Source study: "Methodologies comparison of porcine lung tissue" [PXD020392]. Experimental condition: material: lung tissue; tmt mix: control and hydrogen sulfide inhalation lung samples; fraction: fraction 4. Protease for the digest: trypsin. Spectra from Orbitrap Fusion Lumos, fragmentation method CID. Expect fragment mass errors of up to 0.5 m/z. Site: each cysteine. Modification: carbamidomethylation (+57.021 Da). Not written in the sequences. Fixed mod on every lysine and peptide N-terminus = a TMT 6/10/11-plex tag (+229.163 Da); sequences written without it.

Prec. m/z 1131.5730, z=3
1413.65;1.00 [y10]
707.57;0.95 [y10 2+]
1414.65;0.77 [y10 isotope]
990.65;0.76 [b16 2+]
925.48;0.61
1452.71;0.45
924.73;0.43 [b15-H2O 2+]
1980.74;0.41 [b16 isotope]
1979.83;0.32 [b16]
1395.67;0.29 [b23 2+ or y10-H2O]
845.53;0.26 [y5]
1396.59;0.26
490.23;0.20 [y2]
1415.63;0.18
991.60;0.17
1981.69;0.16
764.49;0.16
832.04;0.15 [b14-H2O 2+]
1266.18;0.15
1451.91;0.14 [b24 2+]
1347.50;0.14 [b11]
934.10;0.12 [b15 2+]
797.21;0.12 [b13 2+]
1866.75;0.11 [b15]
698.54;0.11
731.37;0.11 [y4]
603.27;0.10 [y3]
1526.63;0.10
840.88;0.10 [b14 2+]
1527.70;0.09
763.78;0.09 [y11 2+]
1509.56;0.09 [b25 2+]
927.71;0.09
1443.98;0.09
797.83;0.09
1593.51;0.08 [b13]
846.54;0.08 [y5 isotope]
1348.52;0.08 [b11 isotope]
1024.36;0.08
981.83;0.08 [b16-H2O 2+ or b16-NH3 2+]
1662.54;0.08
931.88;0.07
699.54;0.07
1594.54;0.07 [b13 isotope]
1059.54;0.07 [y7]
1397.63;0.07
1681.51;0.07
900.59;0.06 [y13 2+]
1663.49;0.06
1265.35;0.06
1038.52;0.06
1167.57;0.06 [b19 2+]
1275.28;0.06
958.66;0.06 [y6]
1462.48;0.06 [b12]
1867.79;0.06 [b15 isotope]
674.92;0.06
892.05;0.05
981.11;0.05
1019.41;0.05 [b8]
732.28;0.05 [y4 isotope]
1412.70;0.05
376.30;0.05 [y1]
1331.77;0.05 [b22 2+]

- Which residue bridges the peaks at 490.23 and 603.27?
  Observed difference: 113.04. Matching residue: leucine or isoleucine (L/I). Residue mass: 113.08.

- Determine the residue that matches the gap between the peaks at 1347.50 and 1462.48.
  The gap comes to 114.98. The residue that fits is aspartate (D), residue mass 115.03.

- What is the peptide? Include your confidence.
  VETGTSSQNDVDMSWIPQETLNQINK
Conf.: 99%

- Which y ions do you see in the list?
  y1, y2, y3, y4, y5, y6, y7, y10, y11 and y13.

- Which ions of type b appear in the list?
  b8, b11, b12, b13, b14, b15, b16, b19, b22, b24 and b25.

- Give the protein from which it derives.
  Translocon-associated protein subunit alpha (A0A480J3H0), residues 241 to 266 (not unique: other genes encoding it, 4).